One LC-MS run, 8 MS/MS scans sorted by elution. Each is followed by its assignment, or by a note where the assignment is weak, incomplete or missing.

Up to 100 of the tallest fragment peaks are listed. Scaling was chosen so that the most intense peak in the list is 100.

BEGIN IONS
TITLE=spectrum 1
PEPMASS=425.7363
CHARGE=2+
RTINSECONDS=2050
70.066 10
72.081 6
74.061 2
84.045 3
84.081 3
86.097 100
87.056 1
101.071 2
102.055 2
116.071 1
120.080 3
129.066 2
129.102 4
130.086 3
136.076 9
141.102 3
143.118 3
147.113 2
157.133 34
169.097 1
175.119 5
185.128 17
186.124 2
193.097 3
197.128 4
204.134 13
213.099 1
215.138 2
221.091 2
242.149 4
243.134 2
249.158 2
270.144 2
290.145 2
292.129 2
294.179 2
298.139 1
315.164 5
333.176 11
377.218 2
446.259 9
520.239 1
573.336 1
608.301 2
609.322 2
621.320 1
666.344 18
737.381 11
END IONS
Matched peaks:
147.113: y1
333.176: y2
446.259: y3
609.322: y4
666.344: y5
737.381: y6
185.128: b2
242.149: b3
129.102: y1-H2O
130.086: y1-NH3
315.164: y2-H2O
157.133: a2
101.071: internal AG-CO
129.066: internal AG
193.097: internal GY-CO
221.091: internal GY
292.129: internal AGY
520.239: internal GYLE[Carbamidomethyl]
84.081: K-NH3 immonium
86.097: L/I immonium
136.076: Y immonium
Assignment: LAGYLE[Carbamidomethyl]K (prob. 70%)

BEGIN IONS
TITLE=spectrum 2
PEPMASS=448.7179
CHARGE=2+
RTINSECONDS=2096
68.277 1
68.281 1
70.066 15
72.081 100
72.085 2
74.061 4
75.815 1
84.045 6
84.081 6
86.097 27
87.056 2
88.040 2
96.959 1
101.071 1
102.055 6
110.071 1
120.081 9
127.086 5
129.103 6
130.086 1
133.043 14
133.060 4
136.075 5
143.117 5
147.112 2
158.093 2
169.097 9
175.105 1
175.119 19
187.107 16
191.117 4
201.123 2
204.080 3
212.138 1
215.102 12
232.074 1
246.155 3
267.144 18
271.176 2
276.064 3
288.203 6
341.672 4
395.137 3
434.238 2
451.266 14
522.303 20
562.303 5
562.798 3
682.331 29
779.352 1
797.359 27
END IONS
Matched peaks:
175.119: y1
288.203: y2
451.266: y3
522.303: y4
682.331: y5
341.672: y5^2+
797.359: y6
215.102: b2
158.093: y1-NH3
271.176: y2-NH3
434.238: y3-NH3
779.352: y6-H2O
187.107: a2
204.080: internal C[Carbamidomethyl]A-CO
232.074: internal C[Carbamidomethyl]A
276.064: internal DC[Carbamidomethyl]
395.137: internal C[Carbamidomethyl]AY
72.081: V immonium
86.097: L/I immonium
88.040: D immonium
133.043: C(cam) immonium
136.075: Y immonium
Assignment: VDC[Carbamidomethyl]AYLR (prob. 99%)
Modifications: carbamidomethylation on C3
Matched intensity: 71%
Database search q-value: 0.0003

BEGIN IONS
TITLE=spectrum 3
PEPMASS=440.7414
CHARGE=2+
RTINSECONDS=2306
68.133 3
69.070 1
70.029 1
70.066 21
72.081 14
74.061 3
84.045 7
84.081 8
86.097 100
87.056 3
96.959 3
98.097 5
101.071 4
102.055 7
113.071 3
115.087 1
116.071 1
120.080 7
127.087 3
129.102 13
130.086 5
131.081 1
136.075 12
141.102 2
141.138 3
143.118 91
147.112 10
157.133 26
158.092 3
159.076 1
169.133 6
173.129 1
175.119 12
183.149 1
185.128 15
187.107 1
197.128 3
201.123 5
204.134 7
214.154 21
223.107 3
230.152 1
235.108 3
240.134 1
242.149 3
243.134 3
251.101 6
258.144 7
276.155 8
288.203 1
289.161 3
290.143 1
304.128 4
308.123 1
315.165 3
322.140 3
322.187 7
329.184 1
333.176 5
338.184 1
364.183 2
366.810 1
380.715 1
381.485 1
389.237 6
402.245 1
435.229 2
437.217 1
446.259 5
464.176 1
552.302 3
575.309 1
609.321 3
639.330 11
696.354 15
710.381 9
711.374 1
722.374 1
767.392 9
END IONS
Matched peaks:
147.112: y1
333.176: y2
446.259: y3
609.321: y4
696.354: y5
767.392: y6
185.128: b2
129.102: y1-H2O
130.086: y1-NH3
315.165: y2-H2O
157.133: a2
304.128: internal ASY-H2O
322.140: internal ASY
364.183: internal SYL
84.081: K-NH3 immonium
86.097: L/I immonium
136.075: Y immonium
Assignment: LASYLE[Carbamidomethyl]K (prob. 55%) / [Carbamidomethyl]-LASYLEK (prob. 15%)
The fragments leave the site open.

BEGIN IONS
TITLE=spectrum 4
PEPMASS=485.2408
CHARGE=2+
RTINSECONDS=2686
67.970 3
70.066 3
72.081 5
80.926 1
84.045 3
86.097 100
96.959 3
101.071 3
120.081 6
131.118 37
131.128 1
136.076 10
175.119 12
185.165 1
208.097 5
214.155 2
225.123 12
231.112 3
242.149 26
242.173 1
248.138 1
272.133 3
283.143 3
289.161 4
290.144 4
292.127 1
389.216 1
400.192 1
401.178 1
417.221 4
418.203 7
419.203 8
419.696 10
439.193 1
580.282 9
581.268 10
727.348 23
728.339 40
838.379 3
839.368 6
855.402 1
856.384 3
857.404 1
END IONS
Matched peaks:
175.119: y1
289.161: y2
418.203: y3
581.268: y4
728.339: y5
856.384: y6
242.149: b2
389.216: b3
272.133: y2-NH3
400.192: y3-H2O
401.178: y3-NH3
839.368: y6-NH3
225.123: b2-NH3
214.155: a2
439.193: internal QFY
84.045: Q-NH3 immonium
86.097: L/I immonium
101.071: Q immonium
120.081: F immonium
136.076: Y immonium
Assignment: LQFYQ[Deamidated]NR (prob. 75%) / LQFYQN[Deamidated]R (prob. 20%)
The fragments leave the site open.

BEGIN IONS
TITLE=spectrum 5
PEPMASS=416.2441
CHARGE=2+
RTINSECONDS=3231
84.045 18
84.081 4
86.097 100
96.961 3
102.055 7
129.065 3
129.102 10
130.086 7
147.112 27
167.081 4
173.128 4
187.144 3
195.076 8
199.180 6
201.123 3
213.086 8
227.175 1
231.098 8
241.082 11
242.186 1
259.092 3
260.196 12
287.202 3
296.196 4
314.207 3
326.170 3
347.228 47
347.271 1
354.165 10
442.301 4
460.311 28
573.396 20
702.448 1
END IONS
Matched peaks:
147.112: y1
260.196: y2
347.228: y3
460.311: y4
573.396: y5
287.202: y5^2+
259.092: b2
129.102: y1-H2O
130.086: y1-NH3
242.186: y2-H2O
442.301: y4-H2O
241.082: b2-H2O
354.165: b3-H2O
102.055: a1
231.098: a2
173.128: internal IS-CO
199.180: internal II-CO
201.123: internal IS
227.175: internal II
296.196: internal IIS-H2O
314.207: internal IIS
84.045: E-H2O immonium
84.081: K-NH3 immonium
86.097: L/I immonium
Assignment: EEIISLK (prob. 50%) / EELLSLK (prob. 50%)
Leucine and isoleucine cannot be told apart here.

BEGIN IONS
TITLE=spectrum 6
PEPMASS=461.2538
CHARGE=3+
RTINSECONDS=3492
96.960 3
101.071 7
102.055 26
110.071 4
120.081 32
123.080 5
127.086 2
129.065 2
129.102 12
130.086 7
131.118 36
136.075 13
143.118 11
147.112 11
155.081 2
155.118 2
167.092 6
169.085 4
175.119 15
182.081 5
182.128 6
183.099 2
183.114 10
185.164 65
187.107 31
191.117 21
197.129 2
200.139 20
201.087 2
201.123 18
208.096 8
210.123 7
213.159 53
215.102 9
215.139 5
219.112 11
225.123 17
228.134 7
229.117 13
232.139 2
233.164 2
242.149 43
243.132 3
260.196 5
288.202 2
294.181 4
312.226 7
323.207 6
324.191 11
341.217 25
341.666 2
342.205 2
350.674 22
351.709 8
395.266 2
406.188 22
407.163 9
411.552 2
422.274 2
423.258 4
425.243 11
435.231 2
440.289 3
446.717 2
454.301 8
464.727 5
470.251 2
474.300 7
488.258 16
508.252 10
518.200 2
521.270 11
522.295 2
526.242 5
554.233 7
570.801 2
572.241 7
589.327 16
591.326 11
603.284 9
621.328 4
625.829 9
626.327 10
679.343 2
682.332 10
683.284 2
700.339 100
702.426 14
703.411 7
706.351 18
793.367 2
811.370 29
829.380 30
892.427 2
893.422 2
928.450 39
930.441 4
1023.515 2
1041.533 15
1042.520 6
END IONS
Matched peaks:
147.112: y1
294.181: y2
488.258: y3
603.284: y4
700.339: y5
350.674: y5^2+
829.380: y6
928.450: y7
464.727: y7^2+
1041.533: y8
521.270: y8^2+
570.801: y9^2+
242.149: b2
341.217: b3
454.301: b4
129.102: y1-H2O
130.086: y1-NH3
470.251: y3-H2O
682.332: y5-H2O
341.666: y5-H2O^2+
811.370: y6-H2O
406.188: y6-H2O^2+
1023.515: y8-H2O
625.829: y10-H2O^2+
225.123: b2-NH3
323.207: b3-H2O
324.191: b3-NH3
185.164: internal VL-CO
200.139: internal QV-CO
201.123: internal VE-CO
213.159: internal VL
228.134: internal QV
229.117: internal VE
312.226: internal VLV
407.163: internal PDH[Carbamidomethyl]
440.289: internal QVLV
554.233: internal PDH[Carbamidomethyl]F
101.071: Q immonium
102.055: E immonium
110.071: H immonium
120.081: F immonium
626.327: y10-H2O^2+ iso1
Assignment: IQVLVEPDH[Carbamidomethyl]FK (prob. 90%)
Modifications: carbamidomethylation on H9
Matched intensity: 66%
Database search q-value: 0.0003
From protein: Galectin-3 (LGALS3, P17931)

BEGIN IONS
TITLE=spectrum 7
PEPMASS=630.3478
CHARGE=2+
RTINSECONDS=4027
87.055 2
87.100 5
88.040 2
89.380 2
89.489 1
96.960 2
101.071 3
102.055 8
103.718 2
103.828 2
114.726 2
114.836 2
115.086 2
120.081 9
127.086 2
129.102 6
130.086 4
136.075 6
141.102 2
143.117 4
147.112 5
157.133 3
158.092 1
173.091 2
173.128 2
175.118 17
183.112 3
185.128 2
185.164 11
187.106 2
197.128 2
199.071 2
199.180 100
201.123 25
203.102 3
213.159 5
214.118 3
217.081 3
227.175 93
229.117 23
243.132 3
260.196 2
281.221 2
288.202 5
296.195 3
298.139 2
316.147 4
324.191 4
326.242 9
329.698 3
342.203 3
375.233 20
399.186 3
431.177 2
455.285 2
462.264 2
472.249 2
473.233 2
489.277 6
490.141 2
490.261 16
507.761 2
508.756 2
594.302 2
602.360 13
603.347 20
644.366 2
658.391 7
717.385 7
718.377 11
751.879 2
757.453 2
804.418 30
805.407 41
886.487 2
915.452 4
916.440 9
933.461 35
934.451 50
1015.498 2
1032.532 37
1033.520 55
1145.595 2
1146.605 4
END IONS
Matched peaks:
175.118: y1
288.202: y2
375.233: y3
490.261: y4
603.347: y5
718.377: y6
805.407: y7
934.451: y8
1033.520: y9
1146.605: y10
227.175: b2
326.242: b3
455.285: b4
158.092: y1-NH3
472.249: y4-H2O
473.233: y4-NH3
916.440: y8-H2O
1015.498: y9-H2O
199.180: a2
173.128: internal SI-CO
183.112: internal SI-H2O
185.164: internal LV-CO
199.071: internal ES-H2O
201.123: internal SI
213.159: internal LV
217.081: internal ES
229.117: internal VE
298.139: internal VES-H2O
316.147: internal VES
324.191: internal LVE-H2O
342.203: internal LVE
431.177: internal VESD
88.040: D immonium
102.055: E immonium
Assignment: LLVESDIN[Deamidated]SIR (prob. 95%)
Modifications: deamidation on N8
Matched intensity: 69%
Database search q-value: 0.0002
From protein: Keratin, type I cuticular Ha4 (KRT34, O76011)

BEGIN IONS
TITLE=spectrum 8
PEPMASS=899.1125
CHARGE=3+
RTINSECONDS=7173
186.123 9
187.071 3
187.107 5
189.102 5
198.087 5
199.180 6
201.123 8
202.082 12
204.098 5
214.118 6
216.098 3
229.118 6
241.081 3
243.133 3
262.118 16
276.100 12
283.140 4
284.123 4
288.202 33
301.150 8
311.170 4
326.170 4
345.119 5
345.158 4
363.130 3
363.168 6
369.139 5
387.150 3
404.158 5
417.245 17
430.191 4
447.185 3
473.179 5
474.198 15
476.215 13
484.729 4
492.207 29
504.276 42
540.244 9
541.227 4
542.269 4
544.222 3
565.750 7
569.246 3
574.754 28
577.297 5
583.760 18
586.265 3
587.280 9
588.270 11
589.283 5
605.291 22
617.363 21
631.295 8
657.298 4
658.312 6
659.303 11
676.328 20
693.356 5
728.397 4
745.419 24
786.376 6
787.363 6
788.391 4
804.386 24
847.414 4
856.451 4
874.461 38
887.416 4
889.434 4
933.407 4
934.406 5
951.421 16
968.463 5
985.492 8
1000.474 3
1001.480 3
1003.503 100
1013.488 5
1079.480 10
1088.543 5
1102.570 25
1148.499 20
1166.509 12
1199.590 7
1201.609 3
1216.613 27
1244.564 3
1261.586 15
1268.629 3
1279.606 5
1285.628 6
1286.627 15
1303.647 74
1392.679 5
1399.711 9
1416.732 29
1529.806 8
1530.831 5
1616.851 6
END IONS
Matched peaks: no ion series assigned
Assignment: no confident match

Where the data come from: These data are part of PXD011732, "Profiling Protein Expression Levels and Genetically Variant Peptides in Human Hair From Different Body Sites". Species: Homo sapiens. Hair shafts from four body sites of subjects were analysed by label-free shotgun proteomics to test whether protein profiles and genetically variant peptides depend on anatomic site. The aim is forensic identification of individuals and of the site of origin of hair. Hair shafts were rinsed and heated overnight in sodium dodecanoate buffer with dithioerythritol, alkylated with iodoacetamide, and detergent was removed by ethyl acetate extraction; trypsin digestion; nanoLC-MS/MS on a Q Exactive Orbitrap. Digestion enzyme: trypsin. Run on Q Exactive, fragmented with HCD.